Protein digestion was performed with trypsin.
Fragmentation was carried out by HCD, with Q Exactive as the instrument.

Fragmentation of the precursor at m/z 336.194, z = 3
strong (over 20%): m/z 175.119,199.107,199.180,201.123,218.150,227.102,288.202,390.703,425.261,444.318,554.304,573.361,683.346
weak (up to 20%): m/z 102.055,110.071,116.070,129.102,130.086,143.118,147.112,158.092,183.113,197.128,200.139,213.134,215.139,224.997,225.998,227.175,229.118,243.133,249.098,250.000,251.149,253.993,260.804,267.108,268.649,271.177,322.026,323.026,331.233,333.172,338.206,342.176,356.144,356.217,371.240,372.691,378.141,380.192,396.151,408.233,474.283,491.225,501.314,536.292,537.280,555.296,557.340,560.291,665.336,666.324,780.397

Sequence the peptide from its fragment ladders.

The uncharged mass of the precursor at m/z 336.194 (3+) is 1005.560 Da.

The y series goes from the C-terminus, and its starting value is water plus a proton (19.018):
y1 175.119: +156.101 = R
y2 288.202: +113.083 = L/I
y3 425.261: +137.059 = H
y4 554.304: +129.043 = E
y5 683.346: +129.042 = E
y6 780.397: +97.051 = P
From the end of the y ladder to the whole peptide (MH+): 226.17 = perhaps L/I + L/I

Partial sequence: (226.17 Da)PEEHLR. L stands for leucine or isoleucine, which have the same mass.

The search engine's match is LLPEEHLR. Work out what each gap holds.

- LL: calculated 226.168, observed 226.17
The whole peptide comes to 1005.561 Da, against 1005.560 measured.

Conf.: firm, 99%
Marked peaks:
- 102.055: imm. E
- 110.071: imm. H
- 158.092: y1-NH3
- 175.119: y1
- 199.107: internal-PE-CO
- 199.180: a2
- 213.134: y3^2
- 227.102: internal-PE
- 227.175: b2
- 249.098: internal-EH-H2O
- 251.149: internal-HL
- 260.804: y6^3
- 267.108: internal-EH
- 268.649: y4-H2O^2
- 271.177: y2-NH3
- 288.202: y2
- 333.172: y5-H2O^2
- 342.176: y5^2
- 356.144: internal-PEE
- 378.141: internal-EEH-H2O
- 380.192: internal-EHL
- 390.703: y6^2
- 396.151: internal-EEH
- 408.233: y3-NH3
- 425.261: y3
- 536.292: y4-H2O
- 537.280: y4-NH3
- 554.304: y4
- 665.336: y5-H2O
- 666.324: y5-NH3
- 683.346: y5
- 780.397: y6